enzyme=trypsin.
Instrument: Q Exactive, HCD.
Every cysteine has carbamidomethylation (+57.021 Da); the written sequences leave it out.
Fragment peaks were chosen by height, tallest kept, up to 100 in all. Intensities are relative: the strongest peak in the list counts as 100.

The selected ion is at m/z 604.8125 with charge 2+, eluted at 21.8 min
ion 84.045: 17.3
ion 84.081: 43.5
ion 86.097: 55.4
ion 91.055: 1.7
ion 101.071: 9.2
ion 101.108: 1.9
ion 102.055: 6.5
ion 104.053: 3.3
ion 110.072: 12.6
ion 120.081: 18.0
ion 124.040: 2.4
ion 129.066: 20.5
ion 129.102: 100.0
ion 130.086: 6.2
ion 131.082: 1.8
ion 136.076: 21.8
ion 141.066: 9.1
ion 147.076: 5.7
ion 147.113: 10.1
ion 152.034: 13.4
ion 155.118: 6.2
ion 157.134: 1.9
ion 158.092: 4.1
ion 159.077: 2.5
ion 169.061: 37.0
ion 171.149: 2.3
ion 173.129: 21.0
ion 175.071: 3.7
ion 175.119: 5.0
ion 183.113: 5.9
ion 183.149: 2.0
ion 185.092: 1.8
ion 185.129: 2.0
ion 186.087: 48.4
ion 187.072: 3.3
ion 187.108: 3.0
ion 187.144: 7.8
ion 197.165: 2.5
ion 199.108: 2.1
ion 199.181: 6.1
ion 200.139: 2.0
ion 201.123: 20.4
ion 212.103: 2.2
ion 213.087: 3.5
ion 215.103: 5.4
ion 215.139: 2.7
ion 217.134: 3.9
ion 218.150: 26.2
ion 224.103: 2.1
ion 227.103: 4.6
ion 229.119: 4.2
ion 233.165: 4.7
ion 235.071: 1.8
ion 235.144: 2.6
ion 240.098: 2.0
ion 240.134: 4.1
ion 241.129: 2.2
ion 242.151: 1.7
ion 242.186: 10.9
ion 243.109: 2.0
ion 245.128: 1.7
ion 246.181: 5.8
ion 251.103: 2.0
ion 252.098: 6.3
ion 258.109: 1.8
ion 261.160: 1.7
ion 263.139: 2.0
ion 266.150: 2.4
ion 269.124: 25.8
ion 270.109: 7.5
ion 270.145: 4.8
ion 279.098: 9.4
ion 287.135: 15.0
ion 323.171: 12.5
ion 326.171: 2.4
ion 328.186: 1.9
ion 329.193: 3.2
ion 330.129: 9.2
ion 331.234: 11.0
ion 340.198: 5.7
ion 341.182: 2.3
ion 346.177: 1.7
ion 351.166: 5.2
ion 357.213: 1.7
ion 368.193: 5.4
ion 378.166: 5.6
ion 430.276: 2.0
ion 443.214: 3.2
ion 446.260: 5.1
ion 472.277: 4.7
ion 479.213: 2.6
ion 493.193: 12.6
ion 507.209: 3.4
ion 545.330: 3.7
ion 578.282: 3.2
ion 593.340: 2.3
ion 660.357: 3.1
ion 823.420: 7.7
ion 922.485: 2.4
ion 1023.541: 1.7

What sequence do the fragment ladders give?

A neutral mass of 1207.610 Da follows from the precursor at m/z 604.8125 with charge 2+.

y ladder (C-terminus first), start = water + proton (19.018):
y2 218.150: +199.132 = possibly A + K
y3 331.234: +113.084 = L/I
y4 446.260: +115.026 = D
y5 545.330: +99.070 = V
y6 660.357: +115.027 = D
y7 823.420: +163.063 = Y
y8 922.485: +99.065 = V
y9 1023.541: +101.056 = T
Subtracting the last y ion from MH+: 185.08 = possibly A + N, or G + Q

b series, reading in from the N-terminus, initial value a proton (1.007):
b2 186.087: +185.080 = possibly A + N, or G + Q
b3 287.135: +101.048 = T

What the steps support is {185.080}TVYDVDL{199.132}; they leave the rest open. L is written for L/I.

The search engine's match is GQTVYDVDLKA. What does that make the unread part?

The gap of 185.080 is GQ, calculated 185.080.
The gap of 199.132 is KA, calculated 199.132.
Total: 1207.608 Da calculated, 1207.610 Da from the precursor.

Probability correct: 99%
Interpreted peaks: imm Q-NH3 at 84.045; imm K-NH3 at 84.081; imm L/I at 86.097; imm Q at 101.071; imm K at 101.108; imm Y at 136.076; a2 at 158.092; b2-NH3 at 169.061; b2 at 186.087; y2-H2O at 200.139; y2-NH3 at 201.123; y2 at 218.150; b3-H2O at 269.124; b3-NH3 at 270.109; b3 at 287.135; int. VDL at 328.186; int. DVD at 330.129; y3 at 331.234; int. DLK at 357.213; b4-H2O at 368.193; int. VYD at 378.166; int. DVDL at 443.214; y4 at 446.260; int. TVYD at 479.213; int. YDVD at 493.193; y5 at 545.330; y6 at 660.357; y7 at 823.420; y8 at 922.485; y9 at 1023.541